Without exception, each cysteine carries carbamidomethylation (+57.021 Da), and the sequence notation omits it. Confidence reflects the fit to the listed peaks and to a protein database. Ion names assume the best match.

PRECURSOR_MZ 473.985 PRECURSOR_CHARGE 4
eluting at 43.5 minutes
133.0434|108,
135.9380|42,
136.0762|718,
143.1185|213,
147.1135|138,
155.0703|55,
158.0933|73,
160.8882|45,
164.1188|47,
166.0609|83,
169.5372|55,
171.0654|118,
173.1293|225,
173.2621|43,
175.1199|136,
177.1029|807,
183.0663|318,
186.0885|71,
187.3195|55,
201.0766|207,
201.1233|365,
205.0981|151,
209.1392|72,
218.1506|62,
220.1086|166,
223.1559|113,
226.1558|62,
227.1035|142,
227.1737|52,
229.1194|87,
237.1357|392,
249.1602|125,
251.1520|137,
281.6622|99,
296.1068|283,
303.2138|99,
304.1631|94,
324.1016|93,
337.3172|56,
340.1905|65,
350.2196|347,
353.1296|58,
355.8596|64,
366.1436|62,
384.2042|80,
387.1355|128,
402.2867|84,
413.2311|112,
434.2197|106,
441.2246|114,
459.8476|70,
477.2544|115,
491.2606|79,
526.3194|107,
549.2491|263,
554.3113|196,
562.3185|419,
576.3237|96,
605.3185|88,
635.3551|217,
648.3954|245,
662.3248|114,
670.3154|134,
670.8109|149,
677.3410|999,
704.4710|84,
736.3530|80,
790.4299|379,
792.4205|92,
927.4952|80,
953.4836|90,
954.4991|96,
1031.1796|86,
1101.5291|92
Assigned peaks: 147.1135 y1 +K | 303.2138 y2 +R | 402.2867 y3 +V | 562.3185 y4 +C | 281.6622 y4++ | 677.3410 y5 +D | 790.4299 y6 +I | 953.4836 y7 +Y | 477.2544 y7++ | 670.3154 y10++ +PEC | 205.0981 b2 +GF | 304.1631 b3 +V | 441.2246 b4 +H | 554.3113 b5 +L | 177.1029 a2 | 413.2311 a4 | 526.3194 a5 | 340.1905 int. LPE | 350.2196 int. VHL | 384.2042 int. FVH | 387.1355 int. PEC | 133.0434 imm C(cam) | 136.0762 imm Y | 670.8109 y10++ iso1
Hits:
1. GFVHLPECYIDCVRK [high]
PTMs: only the fixed ones | Cleavages seen: 11 of 14 | Residues whose order the peaks leave open: G1-F2, P6-C8

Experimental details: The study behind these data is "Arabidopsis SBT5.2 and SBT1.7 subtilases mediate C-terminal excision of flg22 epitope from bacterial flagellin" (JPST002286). Sample conditions: organism: Arabidopsis thaliana; strain: Columbia; material: submerged culture medium; genotype: wild type; medium: B5 liquid medium with 1% sucrose; extract: Lys-C/trypsin digest. The protease used was trypsin. Mass spectrometer: Q Exactive. Fragmentation method: HCD.